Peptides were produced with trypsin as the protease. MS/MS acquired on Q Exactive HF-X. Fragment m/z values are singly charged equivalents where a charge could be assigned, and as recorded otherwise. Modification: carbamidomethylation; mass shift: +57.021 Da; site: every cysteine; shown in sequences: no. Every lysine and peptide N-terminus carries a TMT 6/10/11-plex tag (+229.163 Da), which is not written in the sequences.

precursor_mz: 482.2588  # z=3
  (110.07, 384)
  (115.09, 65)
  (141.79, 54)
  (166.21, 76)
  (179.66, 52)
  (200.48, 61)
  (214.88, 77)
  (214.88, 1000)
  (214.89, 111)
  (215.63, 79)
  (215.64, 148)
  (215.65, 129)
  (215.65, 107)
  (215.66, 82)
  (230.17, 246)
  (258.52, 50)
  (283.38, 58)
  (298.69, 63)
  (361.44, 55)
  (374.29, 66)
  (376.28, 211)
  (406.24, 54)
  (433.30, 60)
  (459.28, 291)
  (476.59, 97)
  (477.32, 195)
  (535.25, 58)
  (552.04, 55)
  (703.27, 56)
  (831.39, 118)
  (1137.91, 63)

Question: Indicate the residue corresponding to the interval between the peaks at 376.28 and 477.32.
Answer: Subtraction gives 101.04, which matches the residue mass of threonine (T) (101.05).

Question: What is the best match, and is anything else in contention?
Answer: TQPCDHTK
Assignment confidence: near certain

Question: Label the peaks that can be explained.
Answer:
immonium H 110.07
intact tag 230.17
y3-H2O^2 298.69
y1 376.28
b2 459.28
y2 477.32
b7^2 535.25
b5 831.39

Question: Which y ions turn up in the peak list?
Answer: y1 and y2.

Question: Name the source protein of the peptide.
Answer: CCN family member 1 (CCN1, O00622), residues 67 to 74.